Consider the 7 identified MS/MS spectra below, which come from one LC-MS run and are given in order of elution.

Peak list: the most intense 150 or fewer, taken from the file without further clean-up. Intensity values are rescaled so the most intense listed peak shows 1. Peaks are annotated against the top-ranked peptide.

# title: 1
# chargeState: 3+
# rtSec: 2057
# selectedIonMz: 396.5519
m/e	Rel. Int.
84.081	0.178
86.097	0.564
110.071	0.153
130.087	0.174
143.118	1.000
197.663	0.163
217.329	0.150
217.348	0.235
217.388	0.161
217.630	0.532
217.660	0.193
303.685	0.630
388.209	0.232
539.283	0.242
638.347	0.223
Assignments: 84.081 = imm(K-NH3), 86.097 = imm(L/I), 110.071 = imm(H), 130.087 = y1-NH3, 143.118 = a2, 388.209 = y7++, 539.283 = y5, 638.347 = y6
Call: AVIEHVSFSAK (confidence 90%)
Backbone bonds with an ion: 3 of 10 | Protein match: ABC transporter ATP-binding protein (IGS65_003585, A0AAX1K4C0) | Stretches of unproven order: A1-E4, S7-K11

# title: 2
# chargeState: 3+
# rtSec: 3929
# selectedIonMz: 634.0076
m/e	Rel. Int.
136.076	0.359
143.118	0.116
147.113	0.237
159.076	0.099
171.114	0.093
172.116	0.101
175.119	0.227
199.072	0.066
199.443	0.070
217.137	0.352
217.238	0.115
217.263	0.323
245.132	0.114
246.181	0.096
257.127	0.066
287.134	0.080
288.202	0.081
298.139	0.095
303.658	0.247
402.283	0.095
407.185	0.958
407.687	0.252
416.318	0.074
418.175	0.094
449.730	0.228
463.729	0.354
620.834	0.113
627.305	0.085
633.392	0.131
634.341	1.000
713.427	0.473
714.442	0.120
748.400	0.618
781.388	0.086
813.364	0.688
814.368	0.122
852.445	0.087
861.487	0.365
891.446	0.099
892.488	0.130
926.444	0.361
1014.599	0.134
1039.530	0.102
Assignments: 143.118 = internal LG-CO, 147.113 = y1, 159.076 = internal GT, 171.114 = internal LG, 217.137 = internal MI-CO, 245.132 = internal MI, 287.134 = internal GTQ, 407.185 = b7++, 407.687 = b7++ iso1, 418.175 = internal GTQM, 463.729 = b8++, 627.305 = b5, 748.400 = y7, 813.364 = b7, 814.368 = b7 iso1, 861.487 = y8, 926.444 = b8, 1039.530 = b9
Call: FGRHEADILLGTQMIAK (confidence 90%)
Backbone bonds with an ion: 6 of 16 | Protein match: Replication restart protein PriA (priA, A0AAX1JZV9) | Stretches of unproven order: F1-E5, A6-D7, G11-A16

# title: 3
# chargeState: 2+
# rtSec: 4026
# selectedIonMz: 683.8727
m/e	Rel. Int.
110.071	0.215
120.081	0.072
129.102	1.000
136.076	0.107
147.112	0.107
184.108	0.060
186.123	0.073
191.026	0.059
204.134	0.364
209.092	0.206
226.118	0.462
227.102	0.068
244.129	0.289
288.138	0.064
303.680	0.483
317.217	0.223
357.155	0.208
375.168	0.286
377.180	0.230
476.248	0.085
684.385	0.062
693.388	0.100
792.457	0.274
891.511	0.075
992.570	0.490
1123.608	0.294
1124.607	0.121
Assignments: 129.102 = y1-H2O, 136.076 = imm(Y), 147.112 = y1, 186.123 = y2-H2O, 204.134 = y2, 226.118 = b2-H2O, 227.102 = b2-NH3, 244.129 = b2, 317.217 = y3, 357.155 = b3-H2O, 375.168 = b3, 377.180 = internal VNY, 476.248 = internal VVNY, 693.388 = y6, 792.457 = y7, 992.570 = y9, 1123.608 = y10, 1124.607 = y10 iso1
Call: DKMTVVNYVLGK (confidence 99%)
Backbone bonds with an ion: 7 of 11 | Protein match: Peptidyl-tRNA hydrolase (pth, Q8DWN5) | Stretches of unproven order: D1-K2, T4-V5, N7-V9

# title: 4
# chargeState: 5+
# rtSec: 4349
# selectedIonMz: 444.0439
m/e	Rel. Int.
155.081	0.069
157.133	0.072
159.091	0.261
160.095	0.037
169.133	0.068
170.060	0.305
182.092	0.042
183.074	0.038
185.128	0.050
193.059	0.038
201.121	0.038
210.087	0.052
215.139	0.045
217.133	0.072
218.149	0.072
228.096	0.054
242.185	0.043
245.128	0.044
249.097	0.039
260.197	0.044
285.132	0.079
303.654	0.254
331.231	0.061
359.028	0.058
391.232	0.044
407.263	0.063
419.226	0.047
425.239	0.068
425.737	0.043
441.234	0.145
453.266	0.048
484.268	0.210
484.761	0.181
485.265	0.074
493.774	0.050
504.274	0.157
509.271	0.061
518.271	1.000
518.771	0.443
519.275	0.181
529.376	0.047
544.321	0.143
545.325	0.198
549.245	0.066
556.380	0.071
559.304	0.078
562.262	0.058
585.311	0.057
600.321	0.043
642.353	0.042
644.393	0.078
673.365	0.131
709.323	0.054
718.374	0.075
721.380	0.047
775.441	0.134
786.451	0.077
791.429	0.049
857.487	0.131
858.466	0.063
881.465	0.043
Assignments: 242.185 = y2-H2O, 260.197 = y2, 407.263 = y3, 441.234 = b8++, 484.268 = y8-H2O++, 484.761 = y8-NH3++, 485.265 = y8-NH3++ iso1, 509.271 = b10-H2O++, 518.271 = b10++, 518.771 = b10++ iso1, 519.275 = b10++ iso2, 544.321 = y4, 673.365 = y5, 786.451 = y6, 857.487 = y7, 881.465 = b8
Call: ADKKHPFGPGPVQALEHFLK (confidence 90%)
Backbone bonds with an ion: 8 of 19 | Protein match: Dipeptidase (pepV, Q8DTT4) | Stretches of unproven order: A1-G8, P9-G10, P11-Q13, L19-K20

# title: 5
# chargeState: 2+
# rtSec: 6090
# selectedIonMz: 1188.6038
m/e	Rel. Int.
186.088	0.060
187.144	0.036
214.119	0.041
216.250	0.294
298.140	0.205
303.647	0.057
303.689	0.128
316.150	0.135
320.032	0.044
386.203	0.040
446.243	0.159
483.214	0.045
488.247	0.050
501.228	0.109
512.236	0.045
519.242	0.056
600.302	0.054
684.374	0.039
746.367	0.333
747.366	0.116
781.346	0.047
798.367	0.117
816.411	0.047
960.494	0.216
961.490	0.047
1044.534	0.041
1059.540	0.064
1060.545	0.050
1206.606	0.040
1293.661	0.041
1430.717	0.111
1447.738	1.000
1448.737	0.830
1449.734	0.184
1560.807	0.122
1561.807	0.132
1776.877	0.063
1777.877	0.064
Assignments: 186.088 = internal NA, 214.119 = internal VN, 298.140 = b3-H2O, 316.150 = b3, 386.203 = y3-H2O, 488.247 = internal PGSFV, 501.228 = y4-H2O, 512.236 = b5-NH3, 519.242 = y4, 600.302 = b6, 746.367 = y6, 747.366 = y6 iso1, 798.367 = b8-H2O, 960.494 = y8, 961.490 = y8 iso1, 1293.661 = y11, 1430.717 = y13-NH3, 1447.738 = y13, 1448.737 = y13 iso1, 1449.734 = y13 iso2, 1560.807 = y14, 1561.807 = y14 iso1, 1776.877 = y16, 1777.877 = y16 iso1
Call: VDTVNASELPGSFVTINLDQEK (confidence 90%)
Backbone bonds with an ion: 8 of 21 | Protein match: Cell division protein DivIB (divIB, A0AAX1K0R0) | Stretches of unproven order: V1-T3, V4-A6, S7-E8, P10-G11, S12-V14, T15-I16, N17-L18, D19-K22

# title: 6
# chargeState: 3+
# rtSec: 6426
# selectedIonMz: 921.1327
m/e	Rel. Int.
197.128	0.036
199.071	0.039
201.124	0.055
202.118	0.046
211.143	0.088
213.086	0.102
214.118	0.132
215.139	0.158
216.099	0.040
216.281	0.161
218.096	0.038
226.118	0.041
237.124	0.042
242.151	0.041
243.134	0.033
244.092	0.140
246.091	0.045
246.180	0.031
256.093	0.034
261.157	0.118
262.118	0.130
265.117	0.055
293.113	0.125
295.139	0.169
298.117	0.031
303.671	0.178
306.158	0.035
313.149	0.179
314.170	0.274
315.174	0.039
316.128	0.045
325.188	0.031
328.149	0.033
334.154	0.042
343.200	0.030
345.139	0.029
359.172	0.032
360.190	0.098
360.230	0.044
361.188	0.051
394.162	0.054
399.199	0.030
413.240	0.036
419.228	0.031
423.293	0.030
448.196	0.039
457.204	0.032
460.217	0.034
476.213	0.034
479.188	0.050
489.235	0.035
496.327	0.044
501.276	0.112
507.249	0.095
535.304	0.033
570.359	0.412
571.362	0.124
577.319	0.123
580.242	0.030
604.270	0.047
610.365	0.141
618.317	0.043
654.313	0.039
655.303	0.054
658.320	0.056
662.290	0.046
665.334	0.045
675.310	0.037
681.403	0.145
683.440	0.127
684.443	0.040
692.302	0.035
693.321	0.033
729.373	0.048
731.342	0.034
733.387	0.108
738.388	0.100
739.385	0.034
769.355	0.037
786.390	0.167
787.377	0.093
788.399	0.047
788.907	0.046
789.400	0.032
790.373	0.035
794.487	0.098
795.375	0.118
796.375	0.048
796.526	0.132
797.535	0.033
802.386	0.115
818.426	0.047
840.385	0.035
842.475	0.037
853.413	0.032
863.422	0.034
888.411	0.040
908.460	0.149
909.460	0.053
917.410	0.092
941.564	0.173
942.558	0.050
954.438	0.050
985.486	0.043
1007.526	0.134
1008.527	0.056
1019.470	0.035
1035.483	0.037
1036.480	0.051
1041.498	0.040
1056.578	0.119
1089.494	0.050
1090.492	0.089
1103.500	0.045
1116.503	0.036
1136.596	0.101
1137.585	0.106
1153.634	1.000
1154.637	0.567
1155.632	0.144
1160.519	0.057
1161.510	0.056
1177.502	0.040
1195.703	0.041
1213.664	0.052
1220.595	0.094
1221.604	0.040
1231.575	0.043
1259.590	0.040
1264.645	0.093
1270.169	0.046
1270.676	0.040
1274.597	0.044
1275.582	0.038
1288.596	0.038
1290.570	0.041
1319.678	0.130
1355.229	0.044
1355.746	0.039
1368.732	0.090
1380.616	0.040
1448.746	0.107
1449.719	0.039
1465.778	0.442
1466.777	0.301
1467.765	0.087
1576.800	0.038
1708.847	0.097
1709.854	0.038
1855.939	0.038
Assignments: 197.128 = b2-H2O, 215.139 = b2, 246.180 = y2, 295.139 = internal QPS-H2O, 313.149 = internal QPS, 360.190 = b3-H2O, 361.188 = internal FNV, 394.162 = internal TYE, 448.196 = internal WFN, 457.204 = internal NVDQ, 476.213 = internal FNVD, 479.188 = internal YEW, 489.235 = b4-H2O, 496.327 = y4, 507.249 = b4, 577.319 = y10++, 580.242 = internal TYEW, 610.365 = y5, 658.320 = internal PDFLAN, 675.310 = b5-H2O, 681.403 = y6, 693.321 = b5, 733.387 = y13++, 794.487 = y7, 840.385 = b6, 941.564 = y8, 954.438 = b7, 1035.483 = b8-H2O, 1036.480 = b8-NH3, 1056.578 = y9, 1136.596 = y10-NH3, 1153.634 = y10, 1154.637 = y10 iso1, 1155.632 = y10 iso2, 1264.645 = y11-NH3, 1368.732 = y12, 1448.746 = y13-NH3, 1465.778 = y13, 1466.777 = y13 iso1, 1576.800 = y14-NH3, 1708.847 = y15, 1709.854 = y15 iso1
Call: LTYEWFNVDQPSQPDFLANHLVK (confidence 90%)
Backbone bonds with an ion: 16 of 22 | Stretches of unproven order: L1-T2, Y3-E4, D9-Q10, S12-Q13, H20-L21, V22-K23

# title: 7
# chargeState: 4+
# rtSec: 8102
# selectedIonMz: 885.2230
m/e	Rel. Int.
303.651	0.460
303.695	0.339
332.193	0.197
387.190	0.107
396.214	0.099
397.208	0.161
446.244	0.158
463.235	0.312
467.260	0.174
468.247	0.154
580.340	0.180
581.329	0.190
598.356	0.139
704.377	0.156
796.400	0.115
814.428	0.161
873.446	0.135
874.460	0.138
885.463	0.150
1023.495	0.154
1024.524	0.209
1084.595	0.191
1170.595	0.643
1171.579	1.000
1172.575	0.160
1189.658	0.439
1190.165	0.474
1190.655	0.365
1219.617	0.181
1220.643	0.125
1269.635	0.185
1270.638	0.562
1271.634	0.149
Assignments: 332.193 = y3, 397.208 = b4-NH3, 463.235 = y4, 467.260 = b5-H2O, 468.247 = b5-NH3, 580.340 = b6-H2O, 581.329 = y15+++, 598.356 = b6, 704.377 = y6, 814.428 = b8, 1084.595 = y20++, 1189.658 = y22++, 1190.165 = y22++ iso1
Call: QTIAAITDMSQPLGQAIGNRLEVLEALQIMQGK (confidence 90%)
Backbone bonds with an ion: 8 of 32 | Protein match: Pyrimidine-nucleoside phosphorylase (IGS65_002650, A0AAX1K3S3) | Stretches of unproven order: Q1-I6, T7-D8, M9-Q11, P12-L13, G14-G18, N19-L27, Q28-I29, Q31-K33

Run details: Origin (species): Streptococcus mutans serotype C. Experimental condition: material: cytoplasmic membrane; medium: Terleckyj defined medium; genotype: wild type. Proteins were subjected to digestion with trypsin. The measurements were made on Q Exactive HF.